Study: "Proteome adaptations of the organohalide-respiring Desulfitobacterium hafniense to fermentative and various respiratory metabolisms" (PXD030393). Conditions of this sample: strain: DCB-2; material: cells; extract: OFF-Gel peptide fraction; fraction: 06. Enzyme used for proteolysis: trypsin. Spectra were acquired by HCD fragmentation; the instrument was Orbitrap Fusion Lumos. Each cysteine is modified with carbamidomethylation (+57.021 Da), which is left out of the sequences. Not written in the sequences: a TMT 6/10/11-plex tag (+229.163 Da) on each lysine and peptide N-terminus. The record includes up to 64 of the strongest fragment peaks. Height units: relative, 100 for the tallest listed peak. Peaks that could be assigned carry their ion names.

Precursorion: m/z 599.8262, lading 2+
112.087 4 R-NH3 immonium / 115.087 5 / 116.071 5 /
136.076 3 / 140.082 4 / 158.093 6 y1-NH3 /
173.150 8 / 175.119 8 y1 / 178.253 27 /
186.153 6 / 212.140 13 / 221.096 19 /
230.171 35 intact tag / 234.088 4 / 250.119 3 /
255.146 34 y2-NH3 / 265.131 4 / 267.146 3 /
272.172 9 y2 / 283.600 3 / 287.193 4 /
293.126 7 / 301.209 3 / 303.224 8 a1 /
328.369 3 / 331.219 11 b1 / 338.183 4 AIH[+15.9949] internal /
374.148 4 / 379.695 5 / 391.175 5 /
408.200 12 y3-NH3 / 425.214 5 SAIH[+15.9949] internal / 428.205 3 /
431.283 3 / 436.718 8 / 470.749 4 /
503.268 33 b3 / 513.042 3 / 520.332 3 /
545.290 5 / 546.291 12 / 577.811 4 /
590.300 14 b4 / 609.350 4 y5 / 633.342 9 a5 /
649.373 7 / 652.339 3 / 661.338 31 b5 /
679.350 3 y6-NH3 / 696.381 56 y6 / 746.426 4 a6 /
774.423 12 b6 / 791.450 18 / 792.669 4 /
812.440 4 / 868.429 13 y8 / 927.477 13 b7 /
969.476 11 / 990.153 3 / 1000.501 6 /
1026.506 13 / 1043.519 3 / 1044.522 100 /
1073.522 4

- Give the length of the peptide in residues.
  Number of residues: 9.

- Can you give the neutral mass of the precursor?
  Result 1197.638 Da; calc: (m/z − 1.00728) × 2.

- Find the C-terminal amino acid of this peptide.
  Arginine (R)

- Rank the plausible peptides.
  TGDSAIH[+15.9949]PR
Probability: 0.90
Competing matches: nothing close

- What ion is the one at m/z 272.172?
  The ion at m/z 272.172 is y2, corresponding to the last 2 residues (PR), charge 1+.

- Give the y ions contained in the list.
  y1, y2, y5, y6 and y8.